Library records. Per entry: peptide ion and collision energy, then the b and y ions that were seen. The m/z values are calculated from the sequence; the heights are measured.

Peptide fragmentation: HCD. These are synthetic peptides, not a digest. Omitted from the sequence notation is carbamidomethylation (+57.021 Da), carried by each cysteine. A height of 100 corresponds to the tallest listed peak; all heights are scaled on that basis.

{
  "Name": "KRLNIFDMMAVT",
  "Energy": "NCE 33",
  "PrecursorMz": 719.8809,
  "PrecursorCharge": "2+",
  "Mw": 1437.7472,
  "ions": [[120.066, 40, "y(1)"], [219.134, 35, "y(2)"], [444.259, 28, "b(7)^2"], [509.779, 50, "b(8)^2"], [512.330, 6, "b(4)"], [575.299, 50, "b(9)^2"], [610.818, 100, "b(10)^2"], [625.414, 12, "b(5)"], [660.352, 31, "b(11)^2"], [772.483, 9, "b(6)"], [887.510, 45, "b(7)"], [1018.550, 30, "b(8)"], [1149.591, 19, "b(9)"], [1220.628, 53, "b(10)"]]
}

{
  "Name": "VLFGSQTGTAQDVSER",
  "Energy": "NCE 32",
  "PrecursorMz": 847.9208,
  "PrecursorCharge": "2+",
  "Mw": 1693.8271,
  "ions": [[175.119, 60, "y(1)"], [213.160, 66, "b(2)"], [391.194, 27, "y(3)"], [490.262, 47, "y(4)"], [605.289, 19, "y(5)"], [733.348, 58, "y(6)"], [804.385, 44, "y(7)"], [905.432, 33, "y(8)"], [962.454, 100, "y(9)"], [1063.501, 90, "y(10)"], [1278.592, 29, "y(12)"], [1335.614, 62, "y(13)"], [1482.682, 33, "y(14)"]]
}

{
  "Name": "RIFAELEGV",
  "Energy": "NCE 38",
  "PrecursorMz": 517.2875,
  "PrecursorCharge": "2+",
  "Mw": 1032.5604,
  "ions": [[118.086, 37, "y(1)"], [175.108, 43, "y(2)"], [270.192, 3, "b(2)"], [417.261, 6, "b(3)"], [488.298, 18, "b(4)"], [617.341, 100, "b(5)"], [730.425, 34, "b(6)"], [859.467, 34, "b(7)"], [916.489, 14, "b(8)"]]
}

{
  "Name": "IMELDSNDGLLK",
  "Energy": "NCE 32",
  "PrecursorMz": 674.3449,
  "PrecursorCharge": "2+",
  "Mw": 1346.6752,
  "ions": [[147.113, 12, "y(1)"], [245.132, 67, "b(2)"], [260.197, 15, "y(2)"], [373.281, 4, "y(3)"], [374.174, 45, "b(3)"], [430.302, 33, "y(4)"], [487.761, 2, "y(9)^2"], [545.329, 8, "y(5)"], [617.803, 4, "y(11)^2"], [659.372, 11, "y(6)"], [746.404, 43, "y(7)"], [861.431, 71, "y(8)"], [974.515, 62, "y(9)"], [1103.558, 100, "y(10)"], [1234.598, 25, "y(11)"]]
}

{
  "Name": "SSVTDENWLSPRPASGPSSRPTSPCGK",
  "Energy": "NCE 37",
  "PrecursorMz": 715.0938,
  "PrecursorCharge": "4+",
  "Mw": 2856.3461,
  "ions": [[147.113, 22, "y(1)"], [175.071, 37, "b(2)"], [204.134, 33, "y(2)"], [274.140, 13, "b(3)"], [364.165, 6, "y(3)"], [373.679, 3, "y(7)^2"], [375.187, 9, "b(4)"], [461.218, 24, "y(4)"], [548.250, 6, "y(5)"], [580.293, 12, "y(17)^3"], [587.288, 6, "y(11)^2"], [609.304, 34, "y(18)^3"], [615.798, 9, "y(12)^2"], [619.257, 2, "b(6)"], [646.999, 24, "y(19)^3"], [659.314, 4, "y(13)^2"], [709.025, 19, "y(20)^3"], [743.359, 20, "y(15)^2"], [746.350, 18, "y(7)"], [747.039, 18, "y(21)^3"], [790.054, 15, "y(22)^3"], [821.410, 3, "y(16)^2"], [828.396, 13, "y(23)^3"], [862.078, 15, "y(24)^3"], [869.936, 49, "y(17)^2"], [891.426, 3, "b(17)^2"], [902.451, 3, "y(8)"], [913.452, 100, "y(18)^2"], [969.994, 86, "y(19)^2"], [989.483, 4, "y(9)"], [1056.509, 6, "b(20)^2"], [1063.034, 40, "y(20)^2"], [1120.055, 22, "y(21)^2"], [1155.559, 4, "b(22)^2"], [1173.568, 6, "y(11)"], [1184.577, 15, "y(22)^2"], [1230.590, 5, "y(12)"], [1242.090, 8, "y(23)^2"], [1292.614, 4, "y(24)^2"], [1485.711, 7, "y(15)"]]
}